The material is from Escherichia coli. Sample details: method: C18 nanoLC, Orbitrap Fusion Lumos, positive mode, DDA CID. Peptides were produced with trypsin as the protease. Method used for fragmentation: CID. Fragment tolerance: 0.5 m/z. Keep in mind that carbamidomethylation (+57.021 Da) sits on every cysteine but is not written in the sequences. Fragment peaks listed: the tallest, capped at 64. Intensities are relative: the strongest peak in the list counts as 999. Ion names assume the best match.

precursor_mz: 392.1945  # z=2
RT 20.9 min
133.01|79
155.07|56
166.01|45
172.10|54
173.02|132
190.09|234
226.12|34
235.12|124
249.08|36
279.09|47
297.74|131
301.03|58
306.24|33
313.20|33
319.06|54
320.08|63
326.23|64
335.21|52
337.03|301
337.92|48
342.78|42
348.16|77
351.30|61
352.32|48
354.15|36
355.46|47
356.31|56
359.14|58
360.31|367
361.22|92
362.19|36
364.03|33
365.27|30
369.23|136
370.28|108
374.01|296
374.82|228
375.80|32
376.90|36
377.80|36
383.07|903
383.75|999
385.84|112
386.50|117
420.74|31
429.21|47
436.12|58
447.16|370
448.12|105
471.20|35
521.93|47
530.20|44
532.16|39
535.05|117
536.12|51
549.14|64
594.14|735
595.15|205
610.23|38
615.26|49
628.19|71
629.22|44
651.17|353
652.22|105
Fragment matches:
m/z 133.01: y1
m/z 173.02: y2-NH3
m/z 190.09: y2
m/z 235.12: b2
m/z 297.74: b5²⁺
m/z 319.06: y3-H2O
m/z 337.03: y3
m/z 348.16: b3
m/z 383.07: precursor-H2O²⁺
m/z 429.21: b4-H2O
m/z 436.12: y4
m/z 447.16: b4
m/z 448.12: b4 isotope
m/z 532.16: y5-NH3
m/z 549.14: y5
m/z 594.14: b5
m/z 595.15: b5 isotope
m/z 651.17: b6
m/z 652.22: b6 isotope
First choice: HPLVM[Oxidation]GN [0.99]
Modifications: oxidation on M5; Elemental formula: C33H54N10O10S; Backbone bonds with an ion: 5 of 6; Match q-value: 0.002; Source protein: Triosephosphate isomerase (tpiA, P0A860); Observed mass: 782.374 Da; Cleavage: one end was not made by the enzyme; Residues whose order the peaks leave open: H1-P2